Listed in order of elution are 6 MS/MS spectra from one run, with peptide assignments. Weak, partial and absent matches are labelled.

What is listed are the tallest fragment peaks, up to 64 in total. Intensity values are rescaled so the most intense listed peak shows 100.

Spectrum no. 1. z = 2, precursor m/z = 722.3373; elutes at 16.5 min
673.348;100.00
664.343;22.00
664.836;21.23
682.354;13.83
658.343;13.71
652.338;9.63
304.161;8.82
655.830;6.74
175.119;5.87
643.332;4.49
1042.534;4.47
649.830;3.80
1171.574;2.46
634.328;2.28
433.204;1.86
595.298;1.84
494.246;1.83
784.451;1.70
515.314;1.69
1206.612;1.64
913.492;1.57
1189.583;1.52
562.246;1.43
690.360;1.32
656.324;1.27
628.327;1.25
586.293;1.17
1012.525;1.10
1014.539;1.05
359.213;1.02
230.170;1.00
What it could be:
#1 (+229.16)-ERISS(+79.97)EEER [possible, 50%]
#2 (+229.16)-ERIS(+79.97)SEEER [possible, 45%]
The doubt is over which residue is modified.
Neutral mass: 1442.660 Da
Fragment matches, assuming the first:
673.348;100.00 <p-H3PO4++>
664.343;22.00 <unassigned>
664.836;21.23 <unassigned>
682.354;13.83 <unassigned>
658.343;13.71 <unassigned>
652.338;9.63 <unassigned>
304.161;8.82 <y2+>
655.830;6.74 <unassigned>
175.119;5.87 <y1+>
643.332;4.49 <unassigned>
1042.534;4.47 <b7-H3PO4+>
649.830;3.80 <unassigned>
1171.574;2.46 <b8-H3PO4+>
634.328;2.28 <unassigned>
433.204;1.86 <y3+>
595.298;1.84 <unassigned>
494.246;1.83 <y8-H3PO4++>
784.451;1.70 <b5-H3PO4+>
515.314;1.69 <b2+>
1206.612;1.64 <unassigned>
913.492;1.57 <b6-H3PO4+>
1189.583;1.52 <unassigned>
562.246;1.43 <y4+>
690.360;1.32 <unassigned>
656.324;1.27 <unassigned>
628.327;1.25 <unassigned>
586.293;1.17 <b8-H3PO4++>
1012.525;1.10 <unassigned>
1014.539;1.05 <unassigned>
359.213;1.02 <b1+>
230.170;1.00 <whole tag>

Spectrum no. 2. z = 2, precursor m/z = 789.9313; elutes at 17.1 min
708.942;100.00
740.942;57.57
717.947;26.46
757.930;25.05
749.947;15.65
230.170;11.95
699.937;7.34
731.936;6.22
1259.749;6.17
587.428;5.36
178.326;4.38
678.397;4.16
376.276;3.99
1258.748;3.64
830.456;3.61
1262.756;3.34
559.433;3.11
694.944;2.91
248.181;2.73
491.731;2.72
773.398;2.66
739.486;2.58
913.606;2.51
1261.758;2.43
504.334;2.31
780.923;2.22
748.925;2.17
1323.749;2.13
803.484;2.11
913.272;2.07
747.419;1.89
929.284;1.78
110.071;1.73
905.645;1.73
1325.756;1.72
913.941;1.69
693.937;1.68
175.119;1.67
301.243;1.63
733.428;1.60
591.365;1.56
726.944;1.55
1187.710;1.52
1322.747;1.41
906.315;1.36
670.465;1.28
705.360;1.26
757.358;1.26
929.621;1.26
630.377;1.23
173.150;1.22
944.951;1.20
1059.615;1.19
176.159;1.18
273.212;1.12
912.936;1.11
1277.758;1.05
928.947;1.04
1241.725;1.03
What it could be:
#1 (+229.16)-K(+229.16)M(+15.99)S(+79.97)SSGAK(+229.16) [confident, 98%]
Share of listed intensity explained: 34%
Bonds covered: 5 of 7
Neutral mass: 1577.848 Da
Fragment matches:
708.942;100.00 <unassigned>
740.942;57.57 <p-H3PO4++>
717.947;26.46 <unassigned>
757.930;25.05 <p-CH4SO++>
749.947;15.65 <unassigned>
230.170;11.95 <whole tag>
699.937;7.34 <unassigned>
731.936;6.22 <unassigned>
1259.749;6.17 <unassigned>
587.428;5.36 <b1+>
178.326;4.38 <unassigned>
678.397;4.16 <y5+>
376.276;3.99 <y1+>
1258.748;3.64 <unassigned>
830.456;3.61 <unassigned>
1262.756;3.34 <unassigned>
559.433;3.11 <a1+>
694.944;2.91 <unassigned>
248.181;2.73 <unassigned>
491.731;2.72 <unassigned>
773.398;2.66 <unassigned>
739.486;2.58 <unassigned>
913.606;2.51 <unassigned>
1261.758;2.43 <unassigned>
504.334;2.31 <y3+>
780.923;2.22 <p-H2O++>
748.925;2.17 <unassigned>
1323.749;2.13 <unassigned>
803.484;2.11 <b3-H3PO4+>
913.272;2.07 <unassigned>
747.419;1.89 <y6-H3PO4+>
929.284;1.78 <unassigned>
110.071;1.73 <unassigned>
905.645;1.73 <unassigned>
1325.756;1.72 <unassigned>
913.941;1.69 <unassigned>
693.937;1.68 <unassigned>
175.119;1.67 <unassigned>
301.243;1.63 <unassigned>
733.428;1.60 <unassigned>
591.365;1.56 <y4+>
726.944;1.55 <unassigned>
1187.710;1.52 <unassigned>
1322.747;1.41 <unassigned>
906.315;1.36 <unassigned>
670.465;1.28 <b2-CH4SO+>
705.360;1.26 <unassigned>
757.358;1.26 <unassigned>
929.621;1.26 <unassigned>
630.377;1.23 <unassigned>
173.150;1.22 <unassigned>
944.951;1.20 <unassigned>
1059.615;1.19 <unassigned>
176.159;1.18 <unassigned>
273.212;1.12 <unassigned>
912.936;1.11 <unassigned>
1277.758;1.05 <unassigned>
928.947;1.04 <unassigned>
1241.725;1.03 <unassigned>

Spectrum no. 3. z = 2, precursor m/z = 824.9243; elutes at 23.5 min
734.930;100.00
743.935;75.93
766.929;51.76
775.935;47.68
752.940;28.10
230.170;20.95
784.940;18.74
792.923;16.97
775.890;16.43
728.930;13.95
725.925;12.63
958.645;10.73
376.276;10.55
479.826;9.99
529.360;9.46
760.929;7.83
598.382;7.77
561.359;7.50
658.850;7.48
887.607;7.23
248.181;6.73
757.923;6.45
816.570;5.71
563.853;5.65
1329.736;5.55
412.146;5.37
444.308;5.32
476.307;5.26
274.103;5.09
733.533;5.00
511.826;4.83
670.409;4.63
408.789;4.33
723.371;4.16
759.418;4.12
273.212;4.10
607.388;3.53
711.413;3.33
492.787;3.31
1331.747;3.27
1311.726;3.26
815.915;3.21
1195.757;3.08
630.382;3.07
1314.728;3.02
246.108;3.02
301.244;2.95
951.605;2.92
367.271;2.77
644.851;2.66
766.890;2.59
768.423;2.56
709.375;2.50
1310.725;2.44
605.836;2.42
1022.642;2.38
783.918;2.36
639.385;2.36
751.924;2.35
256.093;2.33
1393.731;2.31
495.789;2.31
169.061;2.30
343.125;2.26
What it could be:
#1 (+42.01)-SGSSS(+79.97)VAAM(+15.99)K(+229.16)K(+229.16) [likely, 75%]
#2 (+42.01)-SGSS(+79.97)SVAAM(+15.99)K(+229.16)K(+229.16) [unlikely, 25%]
The doubt is over which residue is modified.
Neutral mass: 1647.834 Da
Fragment matches, assuming the first:
734.930;100.00 <unassigned>
743.935;75.93 <unassigned>
766.929;51.76 <unassigned>
775.935;47.68 <p-H3PO4++>
752.940;28.10 <unassigned>
230.170;20.95 <whole tag>
784.940;18.74 <unassigned>
792.923;16.97 <p-CH4SO++>
775.890;16.43 <unassigned>
728.930;13.95 <unassigned>
725.925;12.63 <unassigned>
958.645;10.73 <y5-CH4SO+>
376.276;10.55 <y1+>
479.826;9.99 <y5-CH4SO++>
529.360;9.46 <y6-CH4SO++>
760.929;7.83 <unassigned>
598.382;7.77 <unassigned>
561.359;7.50 <y6++>
658.850;7.48 <unassigned>
887.607;7.23 <y4-CH4SO+>
248.181;6.73 <unassigned>
757.923;6.45 <unassigned>
816.570;5.71 <y3-CH4SO+>
563.853;5.65 <unassigned>
1329.736;5.55 <unassigned>
412.146;5.37 <unassigned>
444.308;5.32 <unassigned>
476.307;5.26 <unassigned>
274.103;5.09 <b3+>
733.533;5.00 <y2+>
511.826;4.83 <y5++>
670.409;4.63 <unassigned>
408.789;4.33 <unassigned>
723.371;4.16 <y9-NH3++>
759.418;4.12 <unassigned>
273.212;4.10 <unassigned>
607.388;3.53 <unassigned>
711.413;3.33 <y10-H3PO4++>
492.787;3.31 <unassigned>
1331.747;3.27 <unassigned>
1311.726;3.26 <unassigned>
815.915;3.21 <p-H2O++>
1195.757;3.08 <unassigned>
630.382;3.07 <unassigned>
1314.728;3.02 <unassigned>
246.108;3.02 <a3+>
301.244;2.95 <unassigned>
951.605;2.92 <y4+>
367.271;2.77 <unassigned>
644.851;2.66 <unassigned>
766.890;2.59 <unassigned>
768.423;2.56 <unassigned>
709.375;2.50 <unassigned>
1310.725;2.44 <unassigned>
605.836;2.42 <unassigned>
1022.642;2.38 <y5+>
783.918;2.36 <unassigned>
639.385;2.36 <y8-H3PO4++>
751.924;2.35 <unassigned>
256.093;2.33 <b3-H2O+>
1393.731;2.31 <unassigned>
495.789;2.31 <unassigned>
169.061;2.30 <b2-H2O+>
343.125;2.26 <b4-H2O+>

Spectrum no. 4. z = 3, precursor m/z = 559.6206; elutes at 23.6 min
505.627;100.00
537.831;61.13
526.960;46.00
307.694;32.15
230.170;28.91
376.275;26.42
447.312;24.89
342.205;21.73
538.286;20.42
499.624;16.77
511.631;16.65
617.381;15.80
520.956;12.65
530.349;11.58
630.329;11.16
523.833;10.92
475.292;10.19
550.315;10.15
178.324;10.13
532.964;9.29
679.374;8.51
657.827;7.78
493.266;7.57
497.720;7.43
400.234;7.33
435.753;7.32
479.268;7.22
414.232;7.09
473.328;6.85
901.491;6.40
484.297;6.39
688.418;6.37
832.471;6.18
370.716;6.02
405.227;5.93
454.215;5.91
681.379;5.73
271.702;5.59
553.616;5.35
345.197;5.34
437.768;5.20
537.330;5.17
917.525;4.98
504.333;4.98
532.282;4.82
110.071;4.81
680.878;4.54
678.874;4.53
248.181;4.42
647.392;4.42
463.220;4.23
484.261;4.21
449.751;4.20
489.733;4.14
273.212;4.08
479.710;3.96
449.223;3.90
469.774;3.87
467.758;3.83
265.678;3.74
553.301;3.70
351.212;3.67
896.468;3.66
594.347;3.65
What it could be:
#1 (+229.16)-RLDS(+79.97)GSASM(+15.99)AK(+229.16) [confident, 99%]
Share of listed intensity explained: 41%
Bonds covered: 7 of 10
Neutral mass: 1675.840 Da
Fragment matches:
505.627;100.00 <unassigned>
537.831;61.13 <unassigned>
526.960;46.00 <p-H3PO4+++>
307.694;32.15 <b3++>
230.170;28.91 <whole tag>
376.275;26.42 <y1+>
447.312;24.89 <y2+>
342.205;21.73 <b4-H3PO4++>
538.286;20.42 <p-CH4SO+++>
499.624;16.77 <unassigned>
511.631;16.65 <unassigned>
617.381;15.80 <y4-CH4SO+>
520.956;12.65 <unassigned>
530.349;11.58 <y3-CH4SO+>
630.329;11.16 <unassigned>
523.833;10.92 <unassigned>
475.292;10.19 <unassigned>
550.315;10.15 <unassigned>
178.324;10.13 <unassigned>
532.964;9.29 <unassigned>
679.374;8.51 <unassigned>
657.827;7.78 <unassigned>
493.266;7.57 <b8-H3PO4++>
497.720;7.43 <unassigned>
400.234;7.33 <unassigned>
435.753;7.32 <unassigned>
479.268;7.22 <unassigned>
414.232;7.09 <b6-H3PO4++>
473.328;6.85 <unassigned>
901.491;6.40 <unassigned>
484.297;6.39 <unassigned>
688.418;6.37 <y5-CH4SO+>
832.471;6.18 <y7-CH4SO+>
370.716;6.02 <b5-H3PO4++>
405.227;5.93 <unassigned>
454.215;5.91 <b6-H2O++>
681.379;5.73 <y4+>
271.702;5.59 <unassigned>
553.616;5.35 <p-H2O+++>
345.197;5.34 <unassigned>
437.768;5.20 <unassigned>
537.330;5.17 <unassigned>
917.525;4.98 <unassigned>
504.333;4.98 <unassigned>
532.282;4.82 <unassigned>
110.071;4.81 <unassigned>
680.878;4.54 <unassigned>
678.874;4.53 <unassigned>
248.181;4.42 <unassigned>
647.392;4.42 <unassigned>
463.220;4.23 <b6++>
484.261;4.21 <unassigned>
449.751;4.20 <b7-H3PO4++>
489.733;4.14 <b7-H2O++>
273.212;4.08 <unassigned>
479.710;3.96 <unassigned>
449.223;3.90 <unassigned>
469.774;3.87 <unassigned>
467.758;3.83 <unassigned>
265.678;3.74 <unassigned>
553.301;3.70 <unassigned>
351.212;3.67 <unassigned>
896.468;3.66 <y7+>
594.347;3.65 <y3+>

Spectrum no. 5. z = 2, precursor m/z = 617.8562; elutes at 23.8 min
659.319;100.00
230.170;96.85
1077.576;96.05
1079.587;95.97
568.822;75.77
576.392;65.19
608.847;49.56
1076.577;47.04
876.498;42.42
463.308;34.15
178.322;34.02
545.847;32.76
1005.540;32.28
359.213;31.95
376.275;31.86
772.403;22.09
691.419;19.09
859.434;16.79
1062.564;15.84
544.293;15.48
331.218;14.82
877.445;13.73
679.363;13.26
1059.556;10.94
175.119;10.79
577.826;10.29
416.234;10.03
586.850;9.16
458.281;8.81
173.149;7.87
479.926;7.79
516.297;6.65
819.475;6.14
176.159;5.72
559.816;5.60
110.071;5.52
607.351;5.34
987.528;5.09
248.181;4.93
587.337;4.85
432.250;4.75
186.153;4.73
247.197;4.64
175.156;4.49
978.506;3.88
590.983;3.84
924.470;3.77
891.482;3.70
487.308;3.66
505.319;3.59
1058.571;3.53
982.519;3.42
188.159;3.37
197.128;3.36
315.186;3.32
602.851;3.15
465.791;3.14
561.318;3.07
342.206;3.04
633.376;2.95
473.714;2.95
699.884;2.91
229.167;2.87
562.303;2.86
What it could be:
#1 (+229.16)-EGQDISK(+229.16) [confident, 99%]
Share of listed intensity explained: 47%
Bonds covered: 6 of 6
Neutral mass: 1233.698 Da
Fragment matches:
659.319;100.00 <b4+>
230.170;96.85 <whole tag>
1077.576;96.05 <unassigned>
1079.587;95.97 <unassigned>
568.822;75.77 <unassigned>
576.392;65.19 <y3+>
608.847;49.56 <p-H2O++>
1076.577;47.04 <unassigned>
876.498;42.42 <y6+>
463.308;34.15 <y2+>
178.322;34.02 <unassigned>
545.847;32.76 <unassigned>
1005.540;32.28 <unassigned>
359.213;31.95 <b1+>
376.275;31.86 <y1+>
772.403;22.09 <b5+>
691.419;19.09 <y4+>
859.434;16.79 <b6+>
1062.564;15.84 <unassigned>
544.293;15.48 <b3+>
331.218;14.82 <a1+>
877.445;13.73 <unassigned>
679.363;13.26 <unassigned>
1059.556;10.94 <unassigned>
175.119;10.79 <unassigned>
577.826;10.29 <unassigned>
416.234;10.03 <b2+>
586.850;9.16 <unassigned>
458.281;8.81 <unassigned>
173.149;7.87 <unassigned>
479.926;7.79 <unassigned>
516.297;6.65 <a3+>
819.475;6.14 <y5+>
176.159;5.72 <unassigned>
559.816;5.60 <unassigned>
110.071;5.52 <unassigned>
607.351;5.34 <unassigned>
987.528;5.09 <unassigned>
248.181;4.93 <unassigned>
587.337;4.85 <unassigned>
432.250;4.75 <unassigned>
186.153;4.73 <unassigned>
247.197;4.64 <unassigned>
175.156;4.49 <unassigned>
978.506;3.88 <unassigned>
590.983;3.84 <unassigned>
924.470;3.77 <unassigned>
891.482;3.70 <unassigned>
487.308;3.66 <unassigned>
505.319;3.59 <unassigned>
1058.571;3.53 <unassigned>
982.519;3.42 <unassigned>
188.159;3.37 <unassigned>
197.128;3.36 <unassigned>
315.186;3.32 <unassigned>
602.851;3.15 <unassigned>
465.791;3.14 <unassigned>
561.318;3.07 <unassigned>
342.206;3.04 <unassigned>
633.376;2.95 <unassigned>
473.714;2.95 <unassigned>
699.884;2.91 <unassigned>
229.167;2.87 <unassigned>
562.303;2.86 <unassigned>

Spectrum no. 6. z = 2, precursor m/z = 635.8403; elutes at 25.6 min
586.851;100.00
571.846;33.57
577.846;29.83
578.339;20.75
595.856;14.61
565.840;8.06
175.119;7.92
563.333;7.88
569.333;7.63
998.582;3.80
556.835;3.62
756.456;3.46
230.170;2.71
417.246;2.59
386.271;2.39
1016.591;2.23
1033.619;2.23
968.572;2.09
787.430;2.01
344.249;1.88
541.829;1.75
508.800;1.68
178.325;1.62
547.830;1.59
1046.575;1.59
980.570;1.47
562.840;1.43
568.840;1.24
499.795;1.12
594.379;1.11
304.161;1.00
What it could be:
#1 (+229.16)-RLS(+79.97)STLER [possible, 40%]
#2 (+229.16)-RLSS(+79.97)TLER [unlikely, 30%]
#3 (+229.16)-RLSST(+79.97)LER [unlikely, 25%]
The doubt is over which residue is modified.
Neutral mass: 1269.666 Da
Fragment matches, assuming the first:
586.851;100.00 <p-H3PO4++>
571.846;33.57 <unassigned>
577.846;29.83 <unassigned>
578.339;20.75 <unassigned>
595.856;14.61 <unassigned>
565.840;8.06 <unassigned>
175.119;7.92 <y1+>
563.333;7.88 <unassigned>
569.333;7.63 <unassigned>
998.582;3.80 <b7-H3PO4+>
556.835;3.62 <unassigned>
756.456;3.46 <b5-H3PO4+>
230.170;2.71 <whole tag>
417.246;2.59 <y3+>
386.271;2.39 <b1+>
1016.591;2.23 <unassigned>
1033.619;2.23 <unassigned>
968.572;2.09 <unassigned>
787.430;2.01 <y7-H3PO4+>
344.249;1.88 <unassigned>
541.829;1.75 <unassigned>
508.800;1.68 <unassigned>
178.325;1.62 <unassigned>
547.830;1.59 <unassigned>
1046.575;1.59 <unassigned>
980.570;1.47 <unassigned>
562.840;1.43 <unassigned>
568.840;1.24 <unassigned>
499.795;1.12 <b7-H3PO4++>
594.379;1.11 <unassigned>
304.161;1.00 <y2+>

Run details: The analysed material came from Mus musculus. Experimental condition: strain: C57BL/6J; material: quadriceps muscle; extract: TiO2 phosphopeptide enrichment (acetyl-lysine flow-through); sex: male; mixed groups: young, aged, aged + Corylin, pooled reference. Digested with trypsin. For these measurements the instrument was Orbitrap Fusion Lumos.